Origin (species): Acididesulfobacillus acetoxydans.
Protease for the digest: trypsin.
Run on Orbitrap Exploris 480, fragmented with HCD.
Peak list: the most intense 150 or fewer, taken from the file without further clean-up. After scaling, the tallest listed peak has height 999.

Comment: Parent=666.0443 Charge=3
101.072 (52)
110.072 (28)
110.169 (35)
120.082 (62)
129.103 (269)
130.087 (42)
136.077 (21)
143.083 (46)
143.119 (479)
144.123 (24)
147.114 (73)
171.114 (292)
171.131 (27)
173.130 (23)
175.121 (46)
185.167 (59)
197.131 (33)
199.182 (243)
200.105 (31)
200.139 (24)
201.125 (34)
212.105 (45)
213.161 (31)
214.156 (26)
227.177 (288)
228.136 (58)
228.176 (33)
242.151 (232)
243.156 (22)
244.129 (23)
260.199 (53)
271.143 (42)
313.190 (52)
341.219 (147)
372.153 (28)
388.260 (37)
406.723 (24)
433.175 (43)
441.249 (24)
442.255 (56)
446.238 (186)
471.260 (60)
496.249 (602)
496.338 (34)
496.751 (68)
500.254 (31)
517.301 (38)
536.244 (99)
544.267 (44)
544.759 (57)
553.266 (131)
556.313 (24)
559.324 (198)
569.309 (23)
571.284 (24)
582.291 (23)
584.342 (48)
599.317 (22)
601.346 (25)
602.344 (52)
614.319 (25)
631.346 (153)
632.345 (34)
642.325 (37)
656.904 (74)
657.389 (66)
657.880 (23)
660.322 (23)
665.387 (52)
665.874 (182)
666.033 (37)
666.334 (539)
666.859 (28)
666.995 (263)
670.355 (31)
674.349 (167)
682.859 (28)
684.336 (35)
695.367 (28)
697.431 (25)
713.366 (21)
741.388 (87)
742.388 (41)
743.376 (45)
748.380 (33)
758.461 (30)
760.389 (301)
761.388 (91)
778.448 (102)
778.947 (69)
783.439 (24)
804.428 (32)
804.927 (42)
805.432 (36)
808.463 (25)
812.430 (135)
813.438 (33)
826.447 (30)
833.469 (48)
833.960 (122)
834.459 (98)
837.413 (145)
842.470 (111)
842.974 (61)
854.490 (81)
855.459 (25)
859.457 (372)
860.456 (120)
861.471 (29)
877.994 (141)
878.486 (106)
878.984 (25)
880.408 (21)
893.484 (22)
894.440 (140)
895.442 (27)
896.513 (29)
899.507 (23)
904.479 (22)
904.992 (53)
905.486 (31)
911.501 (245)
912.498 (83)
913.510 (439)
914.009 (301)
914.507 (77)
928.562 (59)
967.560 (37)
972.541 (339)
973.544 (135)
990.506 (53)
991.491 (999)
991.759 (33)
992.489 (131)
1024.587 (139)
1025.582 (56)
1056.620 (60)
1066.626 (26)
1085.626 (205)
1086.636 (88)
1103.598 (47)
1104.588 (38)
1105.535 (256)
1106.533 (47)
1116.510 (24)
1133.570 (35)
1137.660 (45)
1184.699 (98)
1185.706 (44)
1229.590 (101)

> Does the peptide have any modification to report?
No modifications to list.

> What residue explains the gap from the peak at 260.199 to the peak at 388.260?
The gap amounts to 128.061; the matching residue is glutamine (Q) at residue mass 128.059.

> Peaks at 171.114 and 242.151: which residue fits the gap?
That is a gap of 71.037, so it matches alanine (A) (residue mass 71.037).

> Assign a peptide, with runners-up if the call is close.
AVAAQGADKVILVENEQLK
Estimated probability: 99%
Other contenders: nothing close

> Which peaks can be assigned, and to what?
m/z 147.11: y1
m/z 260.20: y2
m/z 388.26: y3
m/z 517.30: y4
m/z 631.35: y5
m/z 760.39: y6
m/z 859.46: y7
m/z 972.54: y8
m/z 1085.63: y9
m/z 1184.70: y10
m/z 656.90: y11^2
m/z 778.45: y14^2
m/z 842.47: y15^2
m/z 877.99: y16^2
m/z 913.51: y17^2
m/z 171.11: b2
m/z 242.15: b3
m/z 313.19: b4
m/z 441.25: b5
m/z 569.31: b7
m/z 684.34: b8
m/z 812.43: b9
m/z 406.72: b9^2
m/z 911.50: b10
m/z 1024.59: b11
m/z 1137.66: b12
m/z 129.10: y1-18
m/z 130.09: y1-17
m/z 614.32: y5-17
m/z 584.34: y10-17^2
m/z 833.47: y15-18^2
m/z 833.96: y15-17^2
m/z 904.99: y17-17^2
m/z 893.48: b10-18
m/z 143.12: a2
m/z 214.16: a3
m/z 143.08: int. AA
m/z 185.17: int. VI-28
m/z 200.11: int. AQ
m/z 213.16: int. VI
m/z 244.13: int. DK
m/z 271.14: int. AAQ
m/z 372.15: int. NEQ
m/z 101.07: imm(Q)
m/z 144.12: a2 13C
m/z 243.16: b3 13C
m/z 632.35: y5 13C
m/z 761.39: y6 13C
m/z 778.95: y14^2 13C
m/z 813.44: b9 13C
m/z 834.46: y15-17^2 13C
m/z 842.97: y15^2 13C
m/z 860.46: y7 13C
m/z 905.49: y17-17^2 13C
m/z 912.50: b10 13C
m/z 914.01: y17^2 13C
m/z 914.51: y17^2 13C2
m/z 973.54: y8 13C
m/z 1025.58: b11 13C
m/z 1086.64: y9 13C
m/z 1185.71: y10 13C
Probable co-eluting peptide: ILNPGYDLPSSR [z=2] - y1 175.12, b2 227.18, b3 341.22, y4 446.24, y5 559.32, y6 674.35, y7 837.41, y8 894.44, y9 991.49, y10 1105.54